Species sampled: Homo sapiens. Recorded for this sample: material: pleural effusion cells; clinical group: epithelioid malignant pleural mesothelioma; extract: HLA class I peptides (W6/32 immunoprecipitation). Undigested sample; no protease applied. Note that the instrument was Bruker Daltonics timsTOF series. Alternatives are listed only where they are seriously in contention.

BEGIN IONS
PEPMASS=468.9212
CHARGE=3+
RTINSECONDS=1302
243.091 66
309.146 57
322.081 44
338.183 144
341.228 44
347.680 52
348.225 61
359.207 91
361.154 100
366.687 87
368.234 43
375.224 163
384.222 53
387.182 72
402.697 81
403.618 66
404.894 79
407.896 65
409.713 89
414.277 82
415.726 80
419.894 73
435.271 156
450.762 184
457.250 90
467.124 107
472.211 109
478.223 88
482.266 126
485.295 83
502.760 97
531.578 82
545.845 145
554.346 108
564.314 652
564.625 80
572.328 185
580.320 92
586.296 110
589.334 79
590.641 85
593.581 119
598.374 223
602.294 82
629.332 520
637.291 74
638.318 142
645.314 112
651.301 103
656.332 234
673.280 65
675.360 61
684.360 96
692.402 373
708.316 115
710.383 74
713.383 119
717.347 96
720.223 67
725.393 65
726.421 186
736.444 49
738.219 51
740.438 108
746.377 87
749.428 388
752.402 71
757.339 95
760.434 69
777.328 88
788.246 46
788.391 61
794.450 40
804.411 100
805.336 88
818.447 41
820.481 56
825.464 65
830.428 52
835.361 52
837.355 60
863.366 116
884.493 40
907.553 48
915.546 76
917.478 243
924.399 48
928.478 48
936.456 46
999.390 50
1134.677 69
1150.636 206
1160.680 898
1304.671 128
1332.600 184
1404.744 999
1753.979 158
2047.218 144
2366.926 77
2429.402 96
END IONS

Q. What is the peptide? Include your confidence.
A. DEARLAGKELRF
Confidence: 99%
Runners-up: none

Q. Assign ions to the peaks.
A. 435.27 (y3+); 564.31 (y4+); 692.40 (y5+); 749.43 (y6+); 375.22 (y6++); 820.48 (y7+); 1160.68 (y10+); 472.21 (b4+); 656.33 (b6+); 713.38 (b7+); 675.36 (y5-NH3+); 338.18 (y5-NH3++); 915.55 (y8-H2O+); 572.33 (y10-NH3++); 638.32 (b6-H2O+); 1404.74 (precursor+); 341.23 (internal-ARL)